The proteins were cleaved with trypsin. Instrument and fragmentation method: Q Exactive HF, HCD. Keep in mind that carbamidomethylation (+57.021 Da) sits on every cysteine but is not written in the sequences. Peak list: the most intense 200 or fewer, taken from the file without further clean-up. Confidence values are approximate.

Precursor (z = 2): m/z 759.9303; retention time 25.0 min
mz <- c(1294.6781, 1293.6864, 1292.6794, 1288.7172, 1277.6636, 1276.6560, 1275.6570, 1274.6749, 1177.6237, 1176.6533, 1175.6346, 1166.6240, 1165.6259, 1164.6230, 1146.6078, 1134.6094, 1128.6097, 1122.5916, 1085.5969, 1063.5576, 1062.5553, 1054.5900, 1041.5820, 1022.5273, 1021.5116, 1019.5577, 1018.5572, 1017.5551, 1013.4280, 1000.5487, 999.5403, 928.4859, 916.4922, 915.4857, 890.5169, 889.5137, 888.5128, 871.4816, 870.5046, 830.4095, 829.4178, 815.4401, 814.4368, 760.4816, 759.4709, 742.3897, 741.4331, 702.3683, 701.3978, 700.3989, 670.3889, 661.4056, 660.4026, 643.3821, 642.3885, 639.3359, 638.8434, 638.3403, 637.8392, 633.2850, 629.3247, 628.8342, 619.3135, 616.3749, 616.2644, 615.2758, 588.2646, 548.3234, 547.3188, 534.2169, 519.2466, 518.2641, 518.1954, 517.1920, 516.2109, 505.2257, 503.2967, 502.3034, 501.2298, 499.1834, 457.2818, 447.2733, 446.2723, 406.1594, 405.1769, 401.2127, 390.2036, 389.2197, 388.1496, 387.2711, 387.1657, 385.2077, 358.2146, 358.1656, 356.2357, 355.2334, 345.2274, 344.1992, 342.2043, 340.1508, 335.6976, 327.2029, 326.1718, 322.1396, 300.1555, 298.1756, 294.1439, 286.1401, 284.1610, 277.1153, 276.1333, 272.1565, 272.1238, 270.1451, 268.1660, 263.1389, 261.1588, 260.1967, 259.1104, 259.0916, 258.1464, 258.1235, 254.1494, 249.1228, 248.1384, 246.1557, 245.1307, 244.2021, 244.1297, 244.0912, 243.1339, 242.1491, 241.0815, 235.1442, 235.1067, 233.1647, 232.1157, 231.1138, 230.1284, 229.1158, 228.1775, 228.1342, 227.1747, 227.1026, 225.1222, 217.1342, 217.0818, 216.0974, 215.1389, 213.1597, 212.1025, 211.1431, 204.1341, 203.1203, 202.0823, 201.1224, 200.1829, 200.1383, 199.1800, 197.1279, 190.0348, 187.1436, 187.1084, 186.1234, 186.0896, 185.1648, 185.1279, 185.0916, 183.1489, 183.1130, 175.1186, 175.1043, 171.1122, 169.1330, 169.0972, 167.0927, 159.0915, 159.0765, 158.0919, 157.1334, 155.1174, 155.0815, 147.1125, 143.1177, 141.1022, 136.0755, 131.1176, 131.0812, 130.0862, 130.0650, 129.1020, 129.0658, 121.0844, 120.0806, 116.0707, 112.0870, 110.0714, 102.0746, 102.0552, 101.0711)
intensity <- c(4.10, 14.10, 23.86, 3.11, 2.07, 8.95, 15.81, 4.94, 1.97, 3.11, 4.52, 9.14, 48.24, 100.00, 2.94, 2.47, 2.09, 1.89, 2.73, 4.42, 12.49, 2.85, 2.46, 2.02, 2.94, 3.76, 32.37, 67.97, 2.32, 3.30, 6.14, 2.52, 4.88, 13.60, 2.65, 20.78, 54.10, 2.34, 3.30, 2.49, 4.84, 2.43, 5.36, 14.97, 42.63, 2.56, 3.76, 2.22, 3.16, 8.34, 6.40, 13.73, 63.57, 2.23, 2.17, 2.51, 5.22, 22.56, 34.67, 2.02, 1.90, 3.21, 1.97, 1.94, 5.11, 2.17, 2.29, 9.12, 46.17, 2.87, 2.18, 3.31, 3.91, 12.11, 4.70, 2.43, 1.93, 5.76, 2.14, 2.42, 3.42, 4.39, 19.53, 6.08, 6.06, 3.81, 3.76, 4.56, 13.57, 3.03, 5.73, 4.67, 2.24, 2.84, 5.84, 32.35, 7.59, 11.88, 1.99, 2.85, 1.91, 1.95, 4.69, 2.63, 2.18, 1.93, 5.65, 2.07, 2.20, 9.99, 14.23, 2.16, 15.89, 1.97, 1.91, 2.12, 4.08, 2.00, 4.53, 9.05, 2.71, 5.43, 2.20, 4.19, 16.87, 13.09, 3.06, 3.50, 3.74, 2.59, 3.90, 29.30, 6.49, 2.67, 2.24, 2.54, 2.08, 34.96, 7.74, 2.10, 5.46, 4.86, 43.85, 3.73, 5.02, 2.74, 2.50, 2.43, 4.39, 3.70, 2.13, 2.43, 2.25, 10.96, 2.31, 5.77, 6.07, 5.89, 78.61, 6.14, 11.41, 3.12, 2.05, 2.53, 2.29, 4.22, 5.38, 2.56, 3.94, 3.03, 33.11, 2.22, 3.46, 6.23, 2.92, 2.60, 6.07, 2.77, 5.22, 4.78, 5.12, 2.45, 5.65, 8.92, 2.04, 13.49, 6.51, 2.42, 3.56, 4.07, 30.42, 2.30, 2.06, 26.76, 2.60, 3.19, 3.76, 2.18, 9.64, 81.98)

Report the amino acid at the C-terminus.
Residue: arginine (R).

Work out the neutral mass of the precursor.
The neutral mass is 1517.846 Da, from (m/z − 1.00728) × 2.

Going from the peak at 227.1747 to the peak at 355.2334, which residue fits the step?
The separation is 128.0587, consistent with glutamine (Q) at residue mass 128.0586.

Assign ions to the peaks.
175.1186 [y1 +R], 246.1557 [y2 +A], 345.2274 [y3 +V], 446.2723 [y4 +T], 547.3188 [y5 +T], 660.4026 [y6 +L], 888.5128 [y8 +EV], 1017.5551 [y9 +E], 1164.6230 [y10 +F], 1292.6794 [y11 +Q], 227.1747 [b2 +LL], 355.2334 [b3 +Q], 502.3034 [b4 +F], 158.0919 [y1-NH3], 642.3885 [y6-H2O], 643.3821 [y6-NH3], 870.5046 [y8-H2O], 871.4816 [y8-NH3], 999.5403 [y9-H2O], 1146.6078 [y10-H2O], 1274.6749 [y11-H2O], 1275.6570 [y11-NH3], 637.8392 [y11-H2O++], 199.1800 [a2], 143.1177 [int VA-CO], 171.1122 [int VA], 183.1130 [int TV-H2O], 185.1648 [int VL-CO], 187.1436 [int LT-CO], 197.1279 [int LT-H2O], 201.1224 [int TV], 213.1597 [int VL], 215.1389 [int LT], 229.1158 [int EV], 241.0815 [int EE-H2O], 242.1491 [int LQ], 248.1384 [int QF-CO], 249.1228 [int FE-CO], 259.0916 [int EE], 276.1333 [int QF], 277.1153 [int FE], 342.2043 [int EVL], 387.1657 [int QFE-H2O], 388.1496 [int FEE-H2O], 389.2197 [int LQF], 405.1769 [int QFE], 406.1594 [int FEE], 505.2257 [int FEEV], 534.2169 [int QFEE], 101.0711 [imm(Q)], 102.0552 [imm(E)], 112.0870 [imm(R-NH3)], 120.0806 [imm(F)], 102.0746 [imm(Q) 13C], 121.0844 [imm(F) 13C], 200.1829 [a2 13C], 228.1775 [b2 13C], 356.2357 [b3 13C], 447.2733 [y4 13C], 548.3234 [y5 13C], 638.3403 [y11-H2O++ 13C], 638.8434 [y11-H2O++ 13C2], 661.4056 [y6 13C], 889.5137 [y8 13C], 890.5169 [y8 13C2], 1000.5487 [y9-H2O 13C], 1018.5572 [y9 13C], 1019.5577 [y9 13C2], 1165.6259 [y10 13C], 1166.6240 [y10 13C2], 1276.6560 [y11-NH3 13C], 1277.6636 [y11-NH3 13C2], 1293.6864 [y11 13C]

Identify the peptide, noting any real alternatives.
* LLQFEEVLTTVAR - secure

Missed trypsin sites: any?
Zero.